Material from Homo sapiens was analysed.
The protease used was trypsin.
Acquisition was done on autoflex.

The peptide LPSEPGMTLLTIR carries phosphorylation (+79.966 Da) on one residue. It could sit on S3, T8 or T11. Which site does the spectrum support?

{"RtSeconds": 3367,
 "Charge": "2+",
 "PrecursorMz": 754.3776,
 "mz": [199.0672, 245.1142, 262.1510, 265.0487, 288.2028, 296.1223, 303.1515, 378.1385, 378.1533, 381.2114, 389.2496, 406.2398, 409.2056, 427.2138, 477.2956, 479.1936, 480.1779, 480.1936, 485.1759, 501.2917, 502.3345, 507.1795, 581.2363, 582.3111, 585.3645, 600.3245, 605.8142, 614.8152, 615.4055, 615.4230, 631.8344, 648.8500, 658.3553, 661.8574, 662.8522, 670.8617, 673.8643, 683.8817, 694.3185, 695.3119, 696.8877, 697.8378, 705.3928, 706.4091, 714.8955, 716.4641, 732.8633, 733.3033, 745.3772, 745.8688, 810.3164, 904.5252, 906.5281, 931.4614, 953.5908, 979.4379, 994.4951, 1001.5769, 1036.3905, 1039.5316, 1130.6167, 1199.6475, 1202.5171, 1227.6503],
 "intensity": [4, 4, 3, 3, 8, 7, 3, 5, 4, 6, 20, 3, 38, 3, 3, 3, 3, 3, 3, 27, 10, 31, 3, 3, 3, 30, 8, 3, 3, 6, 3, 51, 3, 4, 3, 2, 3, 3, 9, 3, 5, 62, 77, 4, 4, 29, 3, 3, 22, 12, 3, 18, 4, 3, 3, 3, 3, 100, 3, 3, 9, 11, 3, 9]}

Checked against b4 at 507.1795, y6 at 716.4641 and y9 at 1001.5769: S3 fits, no fit for T8. S3 fits b4 at 507.1795, y6 at 716.4641 and y9 at 1001.5769; the alternative, T11, fails to. The site turns out to be S3: LPS(ph)EPGMTLLTIR.

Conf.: 99%
Ion assignments: [(1001.58, "y9"), (705.39, "prec-H3PO4^2"), (697.84, "y12^2"), (648.85, "y12-H3PO4^2"), (409.21, "b4-H3PO4"), (507.18, "b4"), (600.32, "y11-H3PO4^2"), (716.46, "y6"), (501.29, "y9^2"), (745.38, "prec-H2O^2"), (389.25, "y3"), (904.53, "y8"), (745.87, "prec-NH3^2"), (1199.65, "y11-H3PO4"), (502.33, "y4"), (694.32, "b7-H3PO4"), (1130.62, "y10"), (288.20, "y2"), (615.42, "y5"), (378.14, "b3")]